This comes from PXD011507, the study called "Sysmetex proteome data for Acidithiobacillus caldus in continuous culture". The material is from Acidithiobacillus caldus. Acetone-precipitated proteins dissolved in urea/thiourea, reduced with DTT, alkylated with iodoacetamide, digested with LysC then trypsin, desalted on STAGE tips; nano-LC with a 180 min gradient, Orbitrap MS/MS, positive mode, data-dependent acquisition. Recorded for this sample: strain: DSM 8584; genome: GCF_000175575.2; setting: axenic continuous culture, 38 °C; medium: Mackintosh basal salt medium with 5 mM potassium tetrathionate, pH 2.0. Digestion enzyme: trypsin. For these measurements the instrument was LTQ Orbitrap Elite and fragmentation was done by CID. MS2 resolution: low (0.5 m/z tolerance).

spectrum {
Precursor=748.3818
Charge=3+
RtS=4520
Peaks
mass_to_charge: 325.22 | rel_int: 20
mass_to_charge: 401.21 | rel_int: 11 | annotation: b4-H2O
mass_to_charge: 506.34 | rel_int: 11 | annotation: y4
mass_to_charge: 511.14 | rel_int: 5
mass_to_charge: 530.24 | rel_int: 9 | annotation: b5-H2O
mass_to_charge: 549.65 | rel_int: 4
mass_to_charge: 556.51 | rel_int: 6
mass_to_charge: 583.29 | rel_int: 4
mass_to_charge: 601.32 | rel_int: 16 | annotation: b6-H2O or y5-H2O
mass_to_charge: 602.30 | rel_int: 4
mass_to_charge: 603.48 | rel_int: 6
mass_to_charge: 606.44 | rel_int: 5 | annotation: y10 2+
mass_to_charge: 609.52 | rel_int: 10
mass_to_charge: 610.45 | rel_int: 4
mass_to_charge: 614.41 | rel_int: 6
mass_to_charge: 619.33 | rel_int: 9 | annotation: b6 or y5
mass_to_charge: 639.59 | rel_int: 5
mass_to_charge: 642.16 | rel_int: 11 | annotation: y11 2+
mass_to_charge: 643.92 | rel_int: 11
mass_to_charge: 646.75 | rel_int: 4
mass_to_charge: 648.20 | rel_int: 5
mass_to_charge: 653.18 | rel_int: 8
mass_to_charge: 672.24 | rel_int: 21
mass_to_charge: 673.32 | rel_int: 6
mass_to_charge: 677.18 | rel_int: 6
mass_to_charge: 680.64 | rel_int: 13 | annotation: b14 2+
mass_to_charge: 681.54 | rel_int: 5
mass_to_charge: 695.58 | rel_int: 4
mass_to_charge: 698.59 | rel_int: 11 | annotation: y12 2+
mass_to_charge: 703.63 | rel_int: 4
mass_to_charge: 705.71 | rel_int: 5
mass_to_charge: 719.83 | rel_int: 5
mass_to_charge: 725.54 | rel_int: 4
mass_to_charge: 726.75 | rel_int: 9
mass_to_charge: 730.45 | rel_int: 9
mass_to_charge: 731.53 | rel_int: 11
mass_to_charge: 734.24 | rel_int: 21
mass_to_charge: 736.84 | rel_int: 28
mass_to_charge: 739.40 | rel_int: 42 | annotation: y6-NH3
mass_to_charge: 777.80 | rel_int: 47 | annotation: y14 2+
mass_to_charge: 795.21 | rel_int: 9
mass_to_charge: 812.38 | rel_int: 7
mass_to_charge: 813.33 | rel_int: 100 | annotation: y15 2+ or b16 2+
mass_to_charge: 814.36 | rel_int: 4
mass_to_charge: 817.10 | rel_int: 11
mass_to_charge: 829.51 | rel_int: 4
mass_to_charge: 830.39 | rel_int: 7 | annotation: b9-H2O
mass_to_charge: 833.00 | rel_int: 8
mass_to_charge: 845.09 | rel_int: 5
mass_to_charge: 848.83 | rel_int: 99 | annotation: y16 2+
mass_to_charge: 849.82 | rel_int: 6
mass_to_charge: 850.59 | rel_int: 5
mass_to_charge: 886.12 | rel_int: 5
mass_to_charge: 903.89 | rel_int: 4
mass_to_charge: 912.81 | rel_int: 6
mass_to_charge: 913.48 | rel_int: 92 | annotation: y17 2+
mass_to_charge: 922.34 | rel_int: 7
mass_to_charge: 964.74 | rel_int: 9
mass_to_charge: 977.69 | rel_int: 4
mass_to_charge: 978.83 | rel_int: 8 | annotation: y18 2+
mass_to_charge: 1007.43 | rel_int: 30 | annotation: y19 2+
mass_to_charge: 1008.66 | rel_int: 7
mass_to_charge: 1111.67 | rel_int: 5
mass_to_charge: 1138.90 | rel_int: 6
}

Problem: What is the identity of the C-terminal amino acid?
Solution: R = arginine.

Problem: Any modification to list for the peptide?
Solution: No, none.

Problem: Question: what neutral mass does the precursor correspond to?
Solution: The calculation (m/z − 1.00728) × 3 returns 2242.124 Da.

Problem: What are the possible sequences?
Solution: ETGMEAAASLADLVQHLPHPR (99%)

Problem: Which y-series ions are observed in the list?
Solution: y4, y10, y11, y12, y14, y16, y17, y18 and y19.

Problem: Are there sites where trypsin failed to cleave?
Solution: Zero missed sites.